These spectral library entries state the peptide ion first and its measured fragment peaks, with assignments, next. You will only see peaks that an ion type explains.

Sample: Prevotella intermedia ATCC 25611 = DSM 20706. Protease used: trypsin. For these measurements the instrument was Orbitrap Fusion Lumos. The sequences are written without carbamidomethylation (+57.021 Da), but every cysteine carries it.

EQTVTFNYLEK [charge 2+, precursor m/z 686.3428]
102.055	115	a1
147.112	144	y1
173.128	166	int. TV-CO
201.123	138	int. TV
240.098	529	b2-H2O
241.082	84	b2-NH3
243.133	98	int. LE
258.108	249	b2
258.145	114	y2-H2O
262.119	71	int. FN
276.156	118	y2
341.145	479	b3-H2O
363.165	137	int. TFN
389.239	163	y3
425.180	87	int. FNY
526.230	170	int. TFNY
552.302	103	y4
666.346	280	y5
813.414	351	y6
914.462	999	y7
1013.531	280	y8
1114.580	333	y9
Conf.: very strong

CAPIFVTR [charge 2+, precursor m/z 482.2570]
86.096	353	imm(L/I)
120.081	65	imm(F)
133.043	115	a1
175.119	96	y1
183.149	280	int. PI-CO
204.080	739	a2
211.144	143	int. PI
232.075	194	b2
358.212	93	y3-NH3
366.724	175	y6^2
375.234	66	y3
522.304	511	y4
635.388	177	y5
715.415	37	y6-NH3
732.440	999	y6
Conf.: very strong

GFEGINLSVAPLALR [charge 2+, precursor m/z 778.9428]
102.055	32	imm(E)
120.081	106	imm(F)
171.113	48	int. GI
175.119	117	y1
177.102	294	a2
187.071	48	int. EG
200.139	32	int. IN-CO
205.097	242	b2
228.134	90	int. IN
282.181	35	int. APL
285.156	41	int. GIN
288.203	40	y2
334.140	88	b3
391.162	149	b4
476.251	103	a5
504.245	35	b5
552.352	54	y5-NH3
569.378	301	y5
601.262	40	b6-NH3
640.415	413	y6
731.375	32	b7
739.484	305	y7
826.516	999	y8
939.600	294	y9
1036.620	68	y10-NH3
1053.643	885	y10
1166.724	79	y11
1223.748	154	y12
Conf.: very strong

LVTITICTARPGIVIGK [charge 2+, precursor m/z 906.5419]
129.102	369	y1-H2O
147.113	231	y1
185.165	401	a2
187.144	257	int. TI-CO
197.128	106	int. TI-H2O
204.134	331	y2
213.160	470	b2
215.139	188	int. TI
296.197	384	b3-H2O
298.176	120	int. TIT-H2O
314.208	453	b3
316.187	155	int. TIT
317.218	250	y3
409.281	89	b4-H2O
416.287	95	y4
510.329	159	b5-H2O
683.445	205	y7
693.400	119	y13^2
800.466	213	y15^2
910.581	117	y9
1011.630	249	y10
1129.639	234	b10
1171.661	808	y11
1283.712	104	b12
1284.743	531	y12
1385.792	999	y13
1396.798	96	b13
1467.870	115	a14
1495.866	160	b14
1498.875	178	y14
1599.923	250	y15
Conf.: very strong

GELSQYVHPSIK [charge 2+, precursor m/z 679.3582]
101.071	73	imm(Q)
110.071	92	imm(H)
129.102	60	y1-H2O
130.086	56	y1-NH3
136.076	67	imm(Y)
147.113	178	y1
159.076	213	a2
173.128	67	int. LS-CO
185.092	59	int. PS
187.071	580	b2
201.123	130	int. LS
216.098	155	int. SQ
235.119	101	int. HP
260.197	86	y2
272.161	62	a3
300.155	210	b3
347.229	122	y3
369.177	58	b4-H2O
379.161	88	int. SQY
387.188	104	b4
400.198	85	int. YVH
426.272	81	y4-H2O
444.282	999	y4
477.265	51	y8-H2O^2
477.758	86	y8-NH3^2
529.785	72	y9^2
530.286	79	y9^2 M+1
563.330	187	y5-H2O
581.341	330	y5
843.472	488	y7
914.437	86	b8
954.506	135	y8-NH3
971.530	152	y8
1058.562	429	y9
1171.644	81	y10
Conf.: very strong